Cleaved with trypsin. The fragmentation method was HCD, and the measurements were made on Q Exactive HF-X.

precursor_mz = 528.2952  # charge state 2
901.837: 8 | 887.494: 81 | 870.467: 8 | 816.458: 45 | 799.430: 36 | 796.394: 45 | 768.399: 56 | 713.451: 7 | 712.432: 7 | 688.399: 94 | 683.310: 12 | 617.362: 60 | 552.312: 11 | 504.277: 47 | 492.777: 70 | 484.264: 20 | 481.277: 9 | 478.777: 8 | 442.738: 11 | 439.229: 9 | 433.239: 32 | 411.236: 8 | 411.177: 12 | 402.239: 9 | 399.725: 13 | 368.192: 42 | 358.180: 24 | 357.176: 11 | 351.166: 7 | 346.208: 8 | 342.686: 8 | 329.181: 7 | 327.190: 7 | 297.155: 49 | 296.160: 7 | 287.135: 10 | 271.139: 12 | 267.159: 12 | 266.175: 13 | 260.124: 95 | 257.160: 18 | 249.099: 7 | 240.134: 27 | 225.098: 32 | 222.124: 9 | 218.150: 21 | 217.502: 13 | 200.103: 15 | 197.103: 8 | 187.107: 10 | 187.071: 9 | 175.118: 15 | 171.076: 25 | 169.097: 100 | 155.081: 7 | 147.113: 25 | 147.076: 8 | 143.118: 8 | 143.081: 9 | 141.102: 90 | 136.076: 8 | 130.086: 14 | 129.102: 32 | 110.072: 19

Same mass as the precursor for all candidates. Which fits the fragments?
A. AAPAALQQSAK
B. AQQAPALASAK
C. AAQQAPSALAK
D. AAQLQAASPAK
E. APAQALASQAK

Final answer: E, APAQALASQAK.

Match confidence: 99%
Fragment matches:
b2	169.097
y7	688.399
a2	141.102
y9	887.494
y10++	492.777
y6	617.362
int. PAQ	297.155
y5	504.277
y8	816.458
b4	368.192
y8-NH3	799.430
y1-H2O	129.102
y4	433.239
b3	240.134
y1	147.113
y2	218.150
y10-NH3++	484.264
int. AQ	200.103
y1-NH3	130.086
y8-H2O++	399.725
int. AQA	271.139
b6	552.312
int. ASQ	287.135
b5	439.229
int. PAQAL	481.277
b3-H2O	222.124
a5	411.236
y3	346.208
y9-NH3	870.467
b4-NH3	351.166
y3-NH3	329.181